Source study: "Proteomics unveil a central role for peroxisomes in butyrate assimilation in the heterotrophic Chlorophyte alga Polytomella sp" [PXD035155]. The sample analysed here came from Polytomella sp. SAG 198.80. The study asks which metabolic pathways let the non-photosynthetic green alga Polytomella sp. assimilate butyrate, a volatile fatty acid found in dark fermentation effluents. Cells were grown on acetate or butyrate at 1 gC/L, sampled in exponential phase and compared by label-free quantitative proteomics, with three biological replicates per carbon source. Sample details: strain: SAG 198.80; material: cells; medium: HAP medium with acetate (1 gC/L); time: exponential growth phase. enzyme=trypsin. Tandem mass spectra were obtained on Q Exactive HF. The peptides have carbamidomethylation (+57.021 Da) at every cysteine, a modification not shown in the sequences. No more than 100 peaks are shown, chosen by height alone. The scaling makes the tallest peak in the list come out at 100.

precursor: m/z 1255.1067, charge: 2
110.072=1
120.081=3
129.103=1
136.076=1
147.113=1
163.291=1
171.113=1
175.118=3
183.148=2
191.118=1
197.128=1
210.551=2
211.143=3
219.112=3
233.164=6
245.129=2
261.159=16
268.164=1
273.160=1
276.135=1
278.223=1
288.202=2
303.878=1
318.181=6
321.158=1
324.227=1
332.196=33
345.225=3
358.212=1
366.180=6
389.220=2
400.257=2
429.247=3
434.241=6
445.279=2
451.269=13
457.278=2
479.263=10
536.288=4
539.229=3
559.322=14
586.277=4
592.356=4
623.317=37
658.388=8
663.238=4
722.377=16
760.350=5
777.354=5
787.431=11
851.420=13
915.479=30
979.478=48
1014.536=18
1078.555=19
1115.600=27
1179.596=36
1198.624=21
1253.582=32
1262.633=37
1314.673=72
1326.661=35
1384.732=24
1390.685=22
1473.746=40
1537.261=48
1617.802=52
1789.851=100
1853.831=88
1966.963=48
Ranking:
#1 LFAFIGDGSFQM[Oxidation]TVQEVSTM[Oxidation]LR | 99%
PTMs: oxidation on M12 and oxidation on M20
Molecular formula: C111H173N27O35S2
Calculated monoisotopic mass: 2508.2029 Da
Share of listed intensity explained: 35%
Backbone bonds with an ion: 13 of 21
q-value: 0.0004
Peak assignments:
120.081	immonium F
175.118	y1
233.164	a2
261.159	b2
288.202	y2
318.181	internal-FIG
332.196	b3
366.180	internal-FAF
389.220	internal-AFIG
451.269	a4
479.263	b4
536.288	y4
559.322	y5-CH4SO
592.356	b5
623.317	y5
658.388	y6-CH4SO
722.377	y6
787.431	y7-CH4SO
851.420	y7
979.478	y8
1078.555	y9
1115.600	y10-CH4SO
1179.596	y10
1262.633	y11-CH4SO